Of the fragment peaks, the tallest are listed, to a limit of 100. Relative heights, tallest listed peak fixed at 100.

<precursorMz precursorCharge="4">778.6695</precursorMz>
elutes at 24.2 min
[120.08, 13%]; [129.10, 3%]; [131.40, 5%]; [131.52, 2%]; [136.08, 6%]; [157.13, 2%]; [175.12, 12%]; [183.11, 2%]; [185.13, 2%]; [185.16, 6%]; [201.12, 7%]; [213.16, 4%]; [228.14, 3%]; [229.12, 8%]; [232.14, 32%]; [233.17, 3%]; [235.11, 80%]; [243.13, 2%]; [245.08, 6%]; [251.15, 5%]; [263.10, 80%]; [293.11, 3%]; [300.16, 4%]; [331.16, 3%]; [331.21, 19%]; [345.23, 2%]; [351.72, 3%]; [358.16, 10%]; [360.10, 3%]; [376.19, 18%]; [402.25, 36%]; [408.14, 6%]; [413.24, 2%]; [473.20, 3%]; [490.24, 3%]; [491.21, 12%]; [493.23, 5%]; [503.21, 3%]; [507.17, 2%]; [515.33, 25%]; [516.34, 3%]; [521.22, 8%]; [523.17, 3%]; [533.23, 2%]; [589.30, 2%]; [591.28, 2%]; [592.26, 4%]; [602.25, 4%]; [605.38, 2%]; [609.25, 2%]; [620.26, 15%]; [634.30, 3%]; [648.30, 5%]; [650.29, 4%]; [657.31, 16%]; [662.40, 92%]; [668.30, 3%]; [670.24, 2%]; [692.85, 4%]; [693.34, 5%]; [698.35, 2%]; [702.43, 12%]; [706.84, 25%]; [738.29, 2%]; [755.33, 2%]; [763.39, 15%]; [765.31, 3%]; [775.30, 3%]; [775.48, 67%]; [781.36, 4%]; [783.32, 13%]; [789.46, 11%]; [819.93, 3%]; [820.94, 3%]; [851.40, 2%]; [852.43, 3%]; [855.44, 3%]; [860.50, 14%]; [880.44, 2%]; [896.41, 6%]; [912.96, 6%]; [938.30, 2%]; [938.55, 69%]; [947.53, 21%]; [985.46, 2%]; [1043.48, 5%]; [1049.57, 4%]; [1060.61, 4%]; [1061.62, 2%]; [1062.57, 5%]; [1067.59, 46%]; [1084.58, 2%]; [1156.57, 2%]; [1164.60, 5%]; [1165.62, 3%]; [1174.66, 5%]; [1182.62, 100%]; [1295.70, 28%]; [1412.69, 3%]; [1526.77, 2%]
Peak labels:
Imm-F	120.08
y1	175.12
y2	232.14
b2	251.15
y3	345.23
y6^2	351.72
b8^2	493.23
b10-18^2	591.28
y5	605.38
b11-18^2	648.30
b11^2	657.31
y6	702.43
b12^2	706.84
b13^2	763.39
y7	789.46
b14^2	819.93
b15^2	855.44
y8	860.50
b16^2	912.96
y9	947.53
y10	1060.61
y11	1174.66
b12	1412.69
Assignment: IHFDMHGFLTNVILADLNLSASPFLLGR (confidence 0.99)
PTMs: none
Molecular formula: C144H223N37O38S
Theoretical neutral mass: 3110.6375 Da
Explained intensity: 19%
Cleavages seen: 18 of 27
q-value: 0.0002
Observed mass: 3110.649 Da
Order not fixed by the main ion series: I1-H2, F3-F8, L9-N11, F24-L25

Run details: Conditions of this sample: strain: H9c2. The peptides come from proteins digested with trypsin. Ion dissociation was performed by HCD.